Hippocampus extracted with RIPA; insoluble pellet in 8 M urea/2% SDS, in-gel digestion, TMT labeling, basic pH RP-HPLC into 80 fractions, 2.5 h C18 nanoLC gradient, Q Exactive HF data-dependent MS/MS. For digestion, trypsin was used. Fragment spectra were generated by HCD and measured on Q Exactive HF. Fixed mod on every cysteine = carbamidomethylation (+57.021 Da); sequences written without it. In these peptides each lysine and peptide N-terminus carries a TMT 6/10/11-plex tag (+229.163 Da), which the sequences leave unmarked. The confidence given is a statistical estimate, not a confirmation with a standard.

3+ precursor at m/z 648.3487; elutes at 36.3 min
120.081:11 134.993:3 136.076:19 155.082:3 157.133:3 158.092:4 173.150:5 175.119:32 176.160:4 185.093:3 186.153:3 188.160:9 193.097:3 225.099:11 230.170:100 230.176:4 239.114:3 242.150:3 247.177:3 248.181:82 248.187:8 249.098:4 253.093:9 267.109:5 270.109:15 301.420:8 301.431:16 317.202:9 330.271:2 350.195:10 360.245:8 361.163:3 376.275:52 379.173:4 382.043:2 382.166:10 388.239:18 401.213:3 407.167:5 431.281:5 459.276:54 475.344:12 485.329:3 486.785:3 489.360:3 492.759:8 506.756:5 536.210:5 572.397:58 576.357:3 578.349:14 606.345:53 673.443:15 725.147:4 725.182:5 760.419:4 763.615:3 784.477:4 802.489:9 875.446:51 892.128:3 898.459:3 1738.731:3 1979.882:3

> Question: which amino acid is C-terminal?
Lysine, symbol K.

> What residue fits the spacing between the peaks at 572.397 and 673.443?
They sit 101.046 apart, and that matches threonine (T) (residue mass 101.048).

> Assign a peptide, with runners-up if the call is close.
SAAFPGDHEETPVK
ID confidence: almost certain, 99%

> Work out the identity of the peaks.
376.275 → y1
475.344 → y2
572.397 → y3
673.443 → y4
802.489 → y5
317.202 → b1
388.239 → b2
459.276 → b3
606.345 → b4
760.419 → b6
875.446 → b7
506.756 → b8^2
784.477 → y5-H2O
360.245 → a2
431.281 → a3
578.349 → a4
155.082 → int(PG)
225.099 → int(DH-CO)
239.114 → int(HE-CO)
249.098 → int(HE-H2O)
253.093 → int(DH)
267.109 → int(HE)
270.109 → int(PGD)
407.167 → int(PGDH)
536.210 → int(PGDHE)
120.081 → immonium F
230.170 → intact tag

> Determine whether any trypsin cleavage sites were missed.
The peptide contains none.

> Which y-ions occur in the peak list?
y1, y2, y3, y4 and y5.

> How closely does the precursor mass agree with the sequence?
Calculated m/z 648.3473 implies an error of +2.1 ppm.

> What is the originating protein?
Isoform 3 of Phosphatase and actin regulator 1 (Phactr1, Q2M3X8-3), residues 246 to 259.